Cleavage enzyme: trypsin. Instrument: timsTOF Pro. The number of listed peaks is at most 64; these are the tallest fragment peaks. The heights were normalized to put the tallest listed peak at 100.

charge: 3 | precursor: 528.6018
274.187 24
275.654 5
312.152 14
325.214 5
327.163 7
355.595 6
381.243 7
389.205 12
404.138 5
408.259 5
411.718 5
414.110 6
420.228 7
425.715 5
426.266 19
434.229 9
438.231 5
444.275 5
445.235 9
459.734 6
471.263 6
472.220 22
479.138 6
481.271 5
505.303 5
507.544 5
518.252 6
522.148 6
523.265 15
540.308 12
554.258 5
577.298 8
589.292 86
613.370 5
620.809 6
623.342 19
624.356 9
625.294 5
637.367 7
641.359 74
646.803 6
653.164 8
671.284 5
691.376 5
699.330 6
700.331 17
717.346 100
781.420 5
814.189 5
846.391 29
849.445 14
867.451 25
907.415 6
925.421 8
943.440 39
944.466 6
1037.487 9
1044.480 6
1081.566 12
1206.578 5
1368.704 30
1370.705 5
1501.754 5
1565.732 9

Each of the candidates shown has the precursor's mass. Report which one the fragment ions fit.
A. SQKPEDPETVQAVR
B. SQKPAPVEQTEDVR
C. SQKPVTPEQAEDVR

Option C. Match counts for b and y ions: 3 for A, 4 for B and 14 for C.

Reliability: 0.99
Marked peaks: y6 at 717.346 | y5 at 589.292 | b6 at 641.359 | y8 at 943.440 | y12 at 1368.704 | y7 at 846.391 | b8 at 867.451 | y2 at 274.187 | y8++ at 472.220 | b6-H2O at 623.342 | KPVT internal at 426.266 | y6-NH3 at 700.331 | b8-H2O at 849.445 | b5 at 540.308 | y3 at 389.205 | b8++ at 434.229 | y8-H2O at 925.421 | b3-NH3 at 327.163 | b12-H2O++ at 646.803 | y9 at 1044.480 | y6-H2O at 699.330 | y4 at 518.252 | y11++ at 620.809 | b8-NH3++ at 425.715